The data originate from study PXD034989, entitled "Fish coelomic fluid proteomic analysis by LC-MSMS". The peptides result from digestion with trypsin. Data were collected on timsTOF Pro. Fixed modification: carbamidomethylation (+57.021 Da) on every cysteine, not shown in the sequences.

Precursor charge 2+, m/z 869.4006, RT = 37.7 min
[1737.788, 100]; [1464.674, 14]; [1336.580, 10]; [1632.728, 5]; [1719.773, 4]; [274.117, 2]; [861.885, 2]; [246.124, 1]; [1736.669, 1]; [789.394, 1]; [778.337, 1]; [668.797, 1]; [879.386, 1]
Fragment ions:
| m/z | ion |
|---|---|
| 778.337 | y6 |
| 879.386 | y7 |
| 1336.580 | y11 |
| 668.797 | y11²⁺ |
| 1464.674 | y12 |
| 789.394 | y13²⁺ |
| 274.117 | b2 |
| 246.124 | a2 |
| 1737.788 | prec |
Possible sequences: {"CLKPCTVTVEEMDR": "90%"}
PTMs: only the fixed ones; Chemical formula: C70H120N20O25S3; Monoisotopic mass: 1736.7896 Da; Precursor error: -1.7 ppm; Share of listed intensity explained: 92%; Precursor neutral mass: 1736.787 Da; Residues whose order the peaks leave open: P4-V7, V9-R14